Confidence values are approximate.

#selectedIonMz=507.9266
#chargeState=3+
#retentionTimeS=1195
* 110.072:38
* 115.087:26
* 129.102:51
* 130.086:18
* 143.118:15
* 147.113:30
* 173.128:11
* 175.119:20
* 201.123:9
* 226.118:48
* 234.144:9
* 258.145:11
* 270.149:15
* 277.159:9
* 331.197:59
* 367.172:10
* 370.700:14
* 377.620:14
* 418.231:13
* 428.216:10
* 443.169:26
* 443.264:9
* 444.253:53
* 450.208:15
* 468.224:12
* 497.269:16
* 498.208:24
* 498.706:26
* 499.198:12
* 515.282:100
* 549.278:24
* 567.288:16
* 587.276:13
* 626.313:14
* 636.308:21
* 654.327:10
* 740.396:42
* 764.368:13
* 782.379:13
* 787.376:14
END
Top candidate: GAHTTVSQPQPSPSK (prob. 99%)
Modified residues: none | Molecular formula: C64H104N20O23 | Error: -0.2 ppm | Intensity explained: 67% | Protein: NCK-interacting protein with SH3 domain (Nckipsd, Q9ESJ4) | Position in protein: 243-257 | Protein's organism: Mus musculus
Interpreted peaks:
y1	147.11
y2	234.14
y3	331.20
y4	418.23
y5	515.28
y5(2+)	258.15
y7	740.40
y7(2+)	370.70
b4	367.17
b5	468.22
b6	567.29
b8	782.38
y1-H2O	129.10
y1-NH3	130.09
y5-H2O	497.27
y6-NH3	626.31
b5-H2O	450.21
b6-H2O	549.28
b7-H2O	636.31
b8-H2O	764.37
internal TV-CO	173.13
internal TV	201.12
internal QP	226.12
Imm-H	110.07

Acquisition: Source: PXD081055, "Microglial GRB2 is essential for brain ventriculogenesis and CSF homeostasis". Species sampled: Mus musculus. Experimental condition: material: whole brain; genotype: wild type (Grb2 fl/fl control). The peptides result from digestion with trypsin. These are HCD spectra acquired on Q Exactive Plus.